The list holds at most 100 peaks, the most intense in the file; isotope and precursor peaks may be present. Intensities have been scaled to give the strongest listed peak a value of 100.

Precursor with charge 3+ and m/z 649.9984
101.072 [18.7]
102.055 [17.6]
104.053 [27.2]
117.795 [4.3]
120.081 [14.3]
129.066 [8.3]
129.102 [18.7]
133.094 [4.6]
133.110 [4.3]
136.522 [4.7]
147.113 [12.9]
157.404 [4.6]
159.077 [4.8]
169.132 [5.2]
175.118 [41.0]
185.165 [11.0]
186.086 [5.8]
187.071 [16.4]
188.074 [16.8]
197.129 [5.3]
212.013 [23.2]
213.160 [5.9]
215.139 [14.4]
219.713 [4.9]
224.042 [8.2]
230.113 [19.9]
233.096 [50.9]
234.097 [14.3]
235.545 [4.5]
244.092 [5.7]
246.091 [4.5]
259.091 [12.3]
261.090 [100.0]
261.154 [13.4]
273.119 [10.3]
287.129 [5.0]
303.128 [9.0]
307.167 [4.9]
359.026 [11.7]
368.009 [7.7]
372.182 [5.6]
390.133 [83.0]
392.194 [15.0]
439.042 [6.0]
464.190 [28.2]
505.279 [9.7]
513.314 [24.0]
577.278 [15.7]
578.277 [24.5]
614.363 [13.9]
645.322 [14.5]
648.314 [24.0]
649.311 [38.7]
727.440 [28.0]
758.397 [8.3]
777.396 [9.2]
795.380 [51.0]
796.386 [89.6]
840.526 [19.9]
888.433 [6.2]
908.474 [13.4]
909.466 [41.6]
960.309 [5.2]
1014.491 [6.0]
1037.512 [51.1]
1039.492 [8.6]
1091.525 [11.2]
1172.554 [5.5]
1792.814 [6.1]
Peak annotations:
101.072 → immonium Q
104.053 → immonium M
129.102 → y1-18
147.113 → y1
261.154 → y2
303.128 → b3
392.194 → y3
505.279 → y4
645.322 → b6
758.397 → b7
777.396 → y7
888.433 → y8-17
1091.525 → y10
1172.554 → y11-18
Assignment: TSNITQLVADQSGQIMNK (good)
PTMs: none; Chemical formula: C80H138N24O30S; Mass error: +0.1 ppm; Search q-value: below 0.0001; From protein: Uncharacterized protein YtxH (ytxH, P40780); Species: Bacillus subtilis; Observed mass: 1946.973 Da; Order not fixed by the main ion series: T1-N3, I4-Q6, A9-Q11, S12-Q14

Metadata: Taxonomy: Bacillus subtilis subsp. subtilis str. 168. Sample details: strain: 168. enzyme=trypsin. Instrument of acquisition: Q Exactive.